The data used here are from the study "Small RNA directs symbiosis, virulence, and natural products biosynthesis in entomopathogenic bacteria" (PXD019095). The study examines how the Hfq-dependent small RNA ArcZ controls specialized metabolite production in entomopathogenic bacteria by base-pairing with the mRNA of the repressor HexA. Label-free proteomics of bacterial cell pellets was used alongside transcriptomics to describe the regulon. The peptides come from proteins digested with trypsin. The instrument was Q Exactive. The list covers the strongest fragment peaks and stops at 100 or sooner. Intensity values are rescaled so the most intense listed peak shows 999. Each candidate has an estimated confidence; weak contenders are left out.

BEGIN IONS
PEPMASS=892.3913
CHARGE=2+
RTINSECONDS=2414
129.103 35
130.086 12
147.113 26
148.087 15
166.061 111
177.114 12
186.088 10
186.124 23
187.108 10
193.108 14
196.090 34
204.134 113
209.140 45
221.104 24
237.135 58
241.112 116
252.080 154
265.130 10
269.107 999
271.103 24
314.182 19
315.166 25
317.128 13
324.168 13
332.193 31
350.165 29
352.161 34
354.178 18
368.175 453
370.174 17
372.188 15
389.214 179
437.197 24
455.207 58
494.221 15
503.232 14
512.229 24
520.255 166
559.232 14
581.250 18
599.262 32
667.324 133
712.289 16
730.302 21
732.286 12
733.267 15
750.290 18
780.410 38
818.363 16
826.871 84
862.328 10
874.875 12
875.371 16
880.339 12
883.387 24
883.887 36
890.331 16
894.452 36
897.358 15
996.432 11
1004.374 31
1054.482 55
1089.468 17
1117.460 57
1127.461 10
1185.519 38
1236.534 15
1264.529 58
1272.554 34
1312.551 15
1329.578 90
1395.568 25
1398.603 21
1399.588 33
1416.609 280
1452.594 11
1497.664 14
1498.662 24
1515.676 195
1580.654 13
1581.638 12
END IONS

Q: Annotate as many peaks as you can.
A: 129.10 -> y1-18, 130.09 -> y1-17, 147.11 -> y1, 186.09 -> internal GQ, 186.12 -> y2-18, 187.11 -> y2-17, 204.13 -> y2, 209.14 -> internal HV-28, 237.14 -> internal HV, 241.11 -> a2, 269.11 -> b2, 314.18 -> y3-18, 315.17 -> y3-17, 317.13 -> internal MGQ, 324.17 -> internal HVS, 332.19 -> y3, 350.17 -> b3-18, 368.18 -> b3, 372.19 -> y4-17, 389.21 -> y4, 437.20 -> b4-18, 455.21 -> b4, 494.22 -> b5-18, 503.23 -> y5-17, 512.23 -> b5, 520.26 -> y5, 559.23 -> b10(2+), 581.25 -> b6-18, 599.26 -> b6, 667.32 -> y6, 712.29 -> b7-18, 730.30 -> b7, 780.41 -> y7, 818.36 -> y15-17(2+), 826.87 -> y15(2+), 862.33 -> a8, 883.39 -> parent-18(2+), 883.89 -> parent-18(2+) 13C, 890.33 -> b8, 894.45 -> y8, 1004.37 -> b9, 1054.48 -> y9, 1089.47 -> a10, 1117.46 -> b10, 1185.52 -> y10, 1236.53 -> a11, 1264.53 -> b11, 1272.55 -> y11, 1312.55 -> y12-17, 1329.58 -> y12, 1395.57 -> b12, 1398.60 -> y13-18, 1399.59 -> y13-17, 1416.61 -> y13, 1452.59 -> b13, 1497.66 -> y14-18, 1498.66 -> y14-17, 1515.68 -> y14, 1580.65 -> b14, 1581.64 -> b14 13C

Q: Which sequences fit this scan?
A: MHVSGSMC[Carbamidomethyl]NLFMGQGK (0.99)

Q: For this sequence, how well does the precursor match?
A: From the calculated m/z, 892.3910, an error of +0.4 ppm follows.